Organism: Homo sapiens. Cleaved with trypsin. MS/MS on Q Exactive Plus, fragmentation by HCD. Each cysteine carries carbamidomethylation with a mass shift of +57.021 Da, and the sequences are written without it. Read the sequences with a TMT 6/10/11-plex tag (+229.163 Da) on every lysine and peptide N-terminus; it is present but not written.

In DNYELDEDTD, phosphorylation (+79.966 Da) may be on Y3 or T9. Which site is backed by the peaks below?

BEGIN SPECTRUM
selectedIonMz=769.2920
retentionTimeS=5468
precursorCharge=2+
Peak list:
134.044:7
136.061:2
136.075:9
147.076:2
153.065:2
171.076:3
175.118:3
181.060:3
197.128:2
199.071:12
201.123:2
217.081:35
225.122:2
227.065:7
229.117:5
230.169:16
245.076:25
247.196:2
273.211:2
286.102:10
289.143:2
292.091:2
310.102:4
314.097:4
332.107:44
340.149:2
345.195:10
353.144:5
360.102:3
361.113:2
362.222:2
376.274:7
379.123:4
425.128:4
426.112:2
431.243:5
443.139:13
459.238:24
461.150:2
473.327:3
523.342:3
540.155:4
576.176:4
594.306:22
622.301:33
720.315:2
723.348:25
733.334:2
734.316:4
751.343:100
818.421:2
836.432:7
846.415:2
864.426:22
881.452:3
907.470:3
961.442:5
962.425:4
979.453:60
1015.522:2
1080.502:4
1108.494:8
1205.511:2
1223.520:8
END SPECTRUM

The answer is T9, corresponding to DNYELDEDT[Phospho]D. The site that agrees with b3 at 622.301, b4 at 751.343 and b6 at 979.453 is T9 and not Y3.

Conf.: firm, 99%
Identified fragments: 134.044 [y1] | 345.195 [b1] | 459.238 [b2] | 622.301 [b3] | 751.343 [b4] | 864.426 [b5] | 979.453 [b6] | 1108.494 [b7] | 1223.520 [b8] | 217.081 [y2-H3PO4] | 332.107 [y3-H3PO4] | 461.150 [y4-H3PO4] | 576.176 [y5-H3PO4] | 733.334 [b4-H2O] | 734.316 [b4-NH3] | 846.415 [b5-H2O] | 961.442 [b6-H2O] | 962.425 [b6-NH3] | 1205.511 [b8-H2O] | 431.243 [a2] | 594.306 [a3] | 723.348 [a4] | 836.432 [a5] | 1080.502 [a7] | 201.123 [LD-CO internal] | 227.065 [DE-H2O internal] | 229.117 [LD internal] | 245.076 [DE internal] | 360.102 [DED internal] | 136.075 [Imm-Y] | 230.169 [intact tag]